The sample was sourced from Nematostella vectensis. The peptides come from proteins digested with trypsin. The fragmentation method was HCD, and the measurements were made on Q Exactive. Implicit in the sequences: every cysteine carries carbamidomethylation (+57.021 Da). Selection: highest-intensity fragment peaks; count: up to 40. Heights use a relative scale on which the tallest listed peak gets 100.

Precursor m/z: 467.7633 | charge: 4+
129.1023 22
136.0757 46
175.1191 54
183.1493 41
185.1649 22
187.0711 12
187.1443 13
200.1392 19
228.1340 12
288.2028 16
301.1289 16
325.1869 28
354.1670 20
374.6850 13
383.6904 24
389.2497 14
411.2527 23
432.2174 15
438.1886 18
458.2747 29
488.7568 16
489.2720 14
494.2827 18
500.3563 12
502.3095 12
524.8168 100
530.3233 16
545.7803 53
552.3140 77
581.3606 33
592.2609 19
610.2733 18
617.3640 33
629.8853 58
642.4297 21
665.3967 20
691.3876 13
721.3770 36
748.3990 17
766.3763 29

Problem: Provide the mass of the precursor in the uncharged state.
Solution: 1867.024 Da, obtained as 4 × (m/z − 1.00728).

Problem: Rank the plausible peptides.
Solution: RYHHTAPINLLYTLR
Estimated probability: 99%

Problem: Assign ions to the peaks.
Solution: 136.08 imm Y | 175.12 y1 | 288.20 y2 | 325.19 int. PIN | 374.69 b6-H2O²⁺ | 383.69 b6²⁺ | 389.25 y3 | 432.22 b7²⁺ | 438.19 int. YHH | 488.76 b8²⁺ | 545.78 b9²⁺ | 552.31 y4 | 665.40 y5 | 766.38 b6